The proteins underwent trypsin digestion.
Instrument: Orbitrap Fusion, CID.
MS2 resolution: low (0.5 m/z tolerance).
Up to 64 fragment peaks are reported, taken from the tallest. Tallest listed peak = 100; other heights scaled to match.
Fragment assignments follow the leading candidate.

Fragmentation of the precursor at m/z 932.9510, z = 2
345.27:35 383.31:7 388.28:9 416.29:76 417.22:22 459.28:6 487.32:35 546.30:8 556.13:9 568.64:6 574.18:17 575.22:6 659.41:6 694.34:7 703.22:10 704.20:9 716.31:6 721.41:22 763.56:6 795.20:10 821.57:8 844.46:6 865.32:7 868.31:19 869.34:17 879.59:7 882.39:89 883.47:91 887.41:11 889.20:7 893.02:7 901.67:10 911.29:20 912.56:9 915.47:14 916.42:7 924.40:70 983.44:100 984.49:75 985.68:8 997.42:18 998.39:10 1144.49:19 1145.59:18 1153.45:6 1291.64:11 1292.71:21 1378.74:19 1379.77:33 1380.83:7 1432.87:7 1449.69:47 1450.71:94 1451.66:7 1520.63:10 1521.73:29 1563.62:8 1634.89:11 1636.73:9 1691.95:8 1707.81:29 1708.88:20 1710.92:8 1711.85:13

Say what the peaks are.
694.34 y6
882.39 y8
997.42 y9
1144.49 y10
1291.64 y11
1378.74 y12
1449.69 y13
1520.63 y14
345.27 b1
487.32 b3
721.41 b5
983.44 b7
865.32 y8-NH3
716.31 y13-H2O²⁺
1153.45 b9-H2O
388.28 a2
459.28 a3
546.30 a4
416.29 y4 or b2
924.40 parent-H2O²⁺
984.49 b7+i
998.39 y9+i

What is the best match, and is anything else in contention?
(+229.16)-DAASFFDSTYDLAGR - 99%

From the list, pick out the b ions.
b1, b3, b5 and b7.

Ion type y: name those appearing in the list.
y6, y8, y9, y10, y11, y12, y13 and y14.

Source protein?
Uncharacterized protein (PAPYR_1760, A0ABQ8USZ1), residues 631 to 645.